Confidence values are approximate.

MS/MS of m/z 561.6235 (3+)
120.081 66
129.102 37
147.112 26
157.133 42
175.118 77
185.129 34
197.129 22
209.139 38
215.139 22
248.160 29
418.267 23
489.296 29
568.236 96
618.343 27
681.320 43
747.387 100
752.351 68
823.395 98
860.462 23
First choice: HVSDELAAIEEAGLTK
Posterior probability: 0.99
Elemental formula: C72H119N19O27; Theoretical neutral mass: 1681.8523 Da; Mass error: -2.1 ppm; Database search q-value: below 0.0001; Measured neutral mass: 1681.849 Da
Annotation: 129.10 (y1-H2O), 147.11 (y1), 157.13 (int LA-CO), 185.13 (int LA), 197.13 (int LT-H2O), 209.14 (a2), 215.14 (int LT), 248.16 (y2), 418.27 (y4), 489.30 (y5), 568.24 (b5), 618.34 (y6), 681.32 (b6), 747.39 (y7), 752.35 (b7), 823.40 (b8), 860.46 (y8)

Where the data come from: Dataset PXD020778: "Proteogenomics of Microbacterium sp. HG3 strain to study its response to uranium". The biological material was derived from Microbacterium sp. Recorded for this sample: strain: HG3. Digestion enzyme: trypsin. Instrument = Q Exactive HF.